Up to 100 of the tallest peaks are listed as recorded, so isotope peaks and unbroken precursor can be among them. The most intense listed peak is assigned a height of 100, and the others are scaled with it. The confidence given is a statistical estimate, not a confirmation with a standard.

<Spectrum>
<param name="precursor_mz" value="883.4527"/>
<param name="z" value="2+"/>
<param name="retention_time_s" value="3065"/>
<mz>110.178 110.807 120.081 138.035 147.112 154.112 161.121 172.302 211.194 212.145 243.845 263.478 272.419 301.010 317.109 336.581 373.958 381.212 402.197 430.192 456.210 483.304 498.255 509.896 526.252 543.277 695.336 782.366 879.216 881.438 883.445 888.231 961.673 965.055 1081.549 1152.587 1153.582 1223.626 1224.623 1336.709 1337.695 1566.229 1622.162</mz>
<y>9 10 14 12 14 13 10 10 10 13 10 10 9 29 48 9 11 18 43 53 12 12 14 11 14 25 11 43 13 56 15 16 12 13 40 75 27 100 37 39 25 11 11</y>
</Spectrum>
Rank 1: SDNLLAAK[Lactyl]VSNAEYAK (0.90)
PTMs: lactylation on K8 | Elemental formula: C76H124N20O28 | Monoisotopic mass: 1764.8894 Da | Mass error: +0.8 ppm | Share of listed intensity explained: 67% | Order not shown by the fragments: S1-N3, N11-E13, Y14-A15
Peak assignments: y1 at 147.112; b3 at 317.109; y3 at 381.212; a4 at 402.197; b4 at 430.192; b5-NH3 at 526.252; b5 at 543.277; y6 at 695.336; y7 at 782.366; y8 at 881.438; precursor++ at 883.445; y9 at 1081.549; y10 at 1152.587; y10 isotope at 1153.582; y11 at 1223.626; y11 isotope at 1224.623; y12 at 1336.709

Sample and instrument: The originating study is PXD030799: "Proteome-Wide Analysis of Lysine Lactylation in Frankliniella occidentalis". Taxon: Frankliniella sp. BIOUG14947-G11. Whole thrips ground in liquid nitrogen, urea lysis, TCA precipitation, trypsin digestion, anti-L-lactyllysine antibody immunoaffinity enrichment; nanoLC reversed-phase C18, 60 min gradient, Orbitrap data-dependent MS/MS (HCD). Protease for the digest: trypsin. Spectra from Q Exactive HF, fragmentation method HCD.